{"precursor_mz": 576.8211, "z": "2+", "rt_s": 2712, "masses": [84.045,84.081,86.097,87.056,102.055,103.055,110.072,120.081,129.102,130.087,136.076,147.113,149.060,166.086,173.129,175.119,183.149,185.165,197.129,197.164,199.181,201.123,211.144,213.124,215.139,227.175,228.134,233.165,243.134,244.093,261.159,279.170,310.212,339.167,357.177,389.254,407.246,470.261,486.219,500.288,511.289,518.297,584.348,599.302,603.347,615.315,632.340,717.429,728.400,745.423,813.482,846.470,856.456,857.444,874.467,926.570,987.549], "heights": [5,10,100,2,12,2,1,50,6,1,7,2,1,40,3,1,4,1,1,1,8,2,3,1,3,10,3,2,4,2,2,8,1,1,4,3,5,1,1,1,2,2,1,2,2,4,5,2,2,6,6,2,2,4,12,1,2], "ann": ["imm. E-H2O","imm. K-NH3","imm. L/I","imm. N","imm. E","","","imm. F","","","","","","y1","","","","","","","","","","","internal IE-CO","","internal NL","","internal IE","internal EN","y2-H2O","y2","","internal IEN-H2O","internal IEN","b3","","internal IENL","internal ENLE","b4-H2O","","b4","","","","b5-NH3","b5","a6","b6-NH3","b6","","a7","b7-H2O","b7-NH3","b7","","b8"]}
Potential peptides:
  KFIENLEIF - high
Precursor mass error: +4.3 ppm
Intensity explained: 79%
Bonds covered: 6 of 8
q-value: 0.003
From protein: O-acetylhomoserine/O-acetylserine sulfhydrylase (Cthe_1842, A3DGI4)
Organism: Acetivibrio thermocellus
Cleavage: one end was not made by the enzyme
Stretches of unproven order: K1-I3

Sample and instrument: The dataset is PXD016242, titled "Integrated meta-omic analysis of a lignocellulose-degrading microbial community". The sample: organism: SEM1b microbial consortium (Ruminiclostridium thermocellum, Coprothermobacter proteolyticus, Methanothermobacter thermautotrophicus and others); material: cells from culture; medium: spruce cellulose medium; time: 38 h. Enzymatic digestion was performed using trypsin. Instrument: Q Exactive (fragmentation by HCD).